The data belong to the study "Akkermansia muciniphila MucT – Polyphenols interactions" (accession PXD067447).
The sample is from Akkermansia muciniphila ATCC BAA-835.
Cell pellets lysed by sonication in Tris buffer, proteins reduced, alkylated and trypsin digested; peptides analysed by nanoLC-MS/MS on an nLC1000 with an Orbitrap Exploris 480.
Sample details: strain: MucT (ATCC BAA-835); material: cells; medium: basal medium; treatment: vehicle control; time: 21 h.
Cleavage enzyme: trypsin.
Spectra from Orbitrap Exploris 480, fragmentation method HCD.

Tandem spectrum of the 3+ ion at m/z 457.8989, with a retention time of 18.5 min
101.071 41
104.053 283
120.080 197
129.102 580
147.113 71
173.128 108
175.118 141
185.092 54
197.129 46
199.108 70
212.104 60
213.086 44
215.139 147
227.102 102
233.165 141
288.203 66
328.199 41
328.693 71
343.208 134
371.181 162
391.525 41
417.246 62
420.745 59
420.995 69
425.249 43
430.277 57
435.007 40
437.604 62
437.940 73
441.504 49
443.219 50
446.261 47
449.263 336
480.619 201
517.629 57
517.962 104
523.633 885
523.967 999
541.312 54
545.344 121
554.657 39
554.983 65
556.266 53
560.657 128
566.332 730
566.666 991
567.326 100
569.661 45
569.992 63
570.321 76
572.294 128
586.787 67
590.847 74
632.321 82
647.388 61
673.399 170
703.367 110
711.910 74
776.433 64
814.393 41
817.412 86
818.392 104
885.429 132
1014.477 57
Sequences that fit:
  IFPEAGNAPHYR | 90%
Chemical formula: C63H90N18O17
Intensity explained: 12%
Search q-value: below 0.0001
From protein: CBM6 domain-containing protein (Amuc_1437, B2UKY6)
Peak annotations:
F immonium 120.080
y1+ 175.118
a2+ 233.165
y10+++ 371.181
y8++ 443.219
y10++ 556.266
y4+ 572.294
y7+ 814.393
y8+ 885.429
y9+ 1014.477